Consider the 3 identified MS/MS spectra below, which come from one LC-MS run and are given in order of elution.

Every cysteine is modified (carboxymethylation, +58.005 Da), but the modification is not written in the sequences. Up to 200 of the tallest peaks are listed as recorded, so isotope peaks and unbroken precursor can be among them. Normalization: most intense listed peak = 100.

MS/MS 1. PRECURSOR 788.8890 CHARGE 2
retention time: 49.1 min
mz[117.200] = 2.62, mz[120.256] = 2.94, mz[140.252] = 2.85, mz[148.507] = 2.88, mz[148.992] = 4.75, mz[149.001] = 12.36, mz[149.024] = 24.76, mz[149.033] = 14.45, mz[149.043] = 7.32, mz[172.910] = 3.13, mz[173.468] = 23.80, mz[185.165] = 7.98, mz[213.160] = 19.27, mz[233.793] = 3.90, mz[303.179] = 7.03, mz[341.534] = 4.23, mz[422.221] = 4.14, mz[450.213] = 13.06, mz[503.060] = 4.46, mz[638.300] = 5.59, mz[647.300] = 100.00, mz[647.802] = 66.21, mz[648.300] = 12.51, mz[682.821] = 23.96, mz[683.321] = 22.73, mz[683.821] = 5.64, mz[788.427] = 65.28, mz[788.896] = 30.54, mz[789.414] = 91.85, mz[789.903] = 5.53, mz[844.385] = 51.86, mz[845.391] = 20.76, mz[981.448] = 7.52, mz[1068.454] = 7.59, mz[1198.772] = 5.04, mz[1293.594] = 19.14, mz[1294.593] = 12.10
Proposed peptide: VLAPGASHPGEEEGAR
How sure: highly likely
Runners-up: none found
Source protein: Rab11 family-interacting protein 5 (RAB11FIP5, Q9BXF6)
Fragment assignments:
185.165 a2
213.160 b2
303.179 y3
450.213 int. PGASH
638.300 y13-18^2
647.300 y13^2
647.802 y13^2 isotope
648.300 y13^2 2nd isotope
682.821 y14^2
683.321 y14^2 isotope
683.821 y14^2 2nd isotope
788.896 p^2
844.385 y8
845.391 y8 isotope
981.448 y9
1293.594 y13
1294.593 y13 isotope

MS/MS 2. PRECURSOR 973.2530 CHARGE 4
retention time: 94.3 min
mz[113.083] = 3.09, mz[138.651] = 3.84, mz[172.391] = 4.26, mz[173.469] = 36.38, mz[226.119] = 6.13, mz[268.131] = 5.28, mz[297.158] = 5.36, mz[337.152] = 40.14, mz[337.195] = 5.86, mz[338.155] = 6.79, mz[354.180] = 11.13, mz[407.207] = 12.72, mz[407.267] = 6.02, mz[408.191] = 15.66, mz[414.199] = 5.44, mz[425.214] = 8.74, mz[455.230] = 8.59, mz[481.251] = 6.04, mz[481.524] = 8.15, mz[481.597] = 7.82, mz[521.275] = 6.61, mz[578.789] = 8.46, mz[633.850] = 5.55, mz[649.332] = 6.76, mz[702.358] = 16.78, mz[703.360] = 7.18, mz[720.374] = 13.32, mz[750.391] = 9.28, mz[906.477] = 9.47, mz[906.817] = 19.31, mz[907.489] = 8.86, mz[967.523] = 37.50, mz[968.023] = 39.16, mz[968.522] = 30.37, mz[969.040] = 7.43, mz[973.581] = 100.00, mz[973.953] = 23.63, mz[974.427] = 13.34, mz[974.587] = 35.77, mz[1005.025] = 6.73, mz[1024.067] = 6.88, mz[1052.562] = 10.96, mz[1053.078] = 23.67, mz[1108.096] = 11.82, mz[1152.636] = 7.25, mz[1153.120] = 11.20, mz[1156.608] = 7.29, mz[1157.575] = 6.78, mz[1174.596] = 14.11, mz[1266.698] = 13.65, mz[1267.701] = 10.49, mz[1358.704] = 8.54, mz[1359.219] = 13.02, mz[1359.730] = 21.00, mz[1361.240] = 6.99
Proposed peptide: QPQAPPTPQQTPSTQAQGLPAQAQATPQHQQQLFLK
How sure: highly likely
Runners-up: none found
Source protein: AP2-associated protein kinase 1 (AAK1, Q2M2I8)
Fragment assignments:
226.119 b2
297.158 int. PQA
337.152 b3-17
338.155 b3-17 isotope
354.180 b3
407.207 b4-18
407.267 y3
408.191 b4-17
414.199 int. QTPS
425.214 b4
521.275 int. PPTPQ
633.850 y10^2
649.332 int. PPTPQQ
702.358 b7-18
703.360 b7-18 isotope
720.374 b7
967.523 y17^2
968.023 y17^2 isotope
968.522 y17^2 2nd isotope
1024.067 y18^2
1052.562 y19^2
1108.096 y20-17^2
1152.636 y9-17
1157.575 b11-17
1174.596 b11
1266.698 y10
1267.701 y10 isotope
1358.704 y25^2

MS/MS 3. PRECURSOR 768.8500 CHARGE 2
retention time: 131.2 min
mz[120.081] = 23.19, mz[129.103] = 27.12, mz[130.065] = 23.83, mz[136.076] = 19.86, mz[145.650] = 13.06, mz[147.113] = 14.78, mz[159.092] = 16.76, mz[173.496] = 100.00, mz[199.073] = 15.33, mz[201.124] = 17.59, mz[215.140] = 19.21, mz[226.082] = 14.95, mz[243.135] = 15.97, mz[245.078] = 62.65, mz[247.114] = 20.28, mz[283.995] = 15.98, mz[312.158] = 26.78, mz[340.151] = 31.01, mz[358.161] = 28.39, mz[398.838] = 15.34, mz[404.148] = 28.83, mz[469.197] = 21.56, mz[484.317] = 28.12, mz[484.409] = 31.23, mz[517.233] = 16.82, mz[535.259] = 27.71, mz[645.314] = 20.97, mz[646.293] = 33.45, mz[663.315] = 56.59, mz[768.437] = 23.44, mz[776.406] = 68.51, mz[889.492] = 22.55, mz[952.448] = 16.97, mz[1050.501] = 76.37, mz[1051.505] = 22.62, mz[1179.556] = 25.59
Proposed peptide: EDLECLIQEQMK
How sure: almost certain
Runners-up: none found
Source protein: Gamma-adducin (ADD3, Q9UEY8)
Fragment assignments:
129.103 y1-18
147.113 y1
215.140 int. LE-28
243.135 int. LE
245.078 b2
340.151 b3-18
358.161 b3
404.148 int. LEC
469.197 b4-18
517.233 int. LECL
535.259 y4
645.314 y5-18
646.293 y5-17
663.315 y5
776.406 y6
889.492 y7
1050.501 y8
1051.505 y8 isotope
1179.556 y9

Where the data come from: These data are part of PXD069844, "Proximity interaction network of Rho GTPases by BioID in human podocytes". The sample derives from Homo sapiens. Sample details: material: immortalized podocytes, streptavidin pulldown; treatment: BioID bait Rac1; genotype: wild type. For digestion, trypsin was used. For these measurements the instrument was Orbitrap Fusion.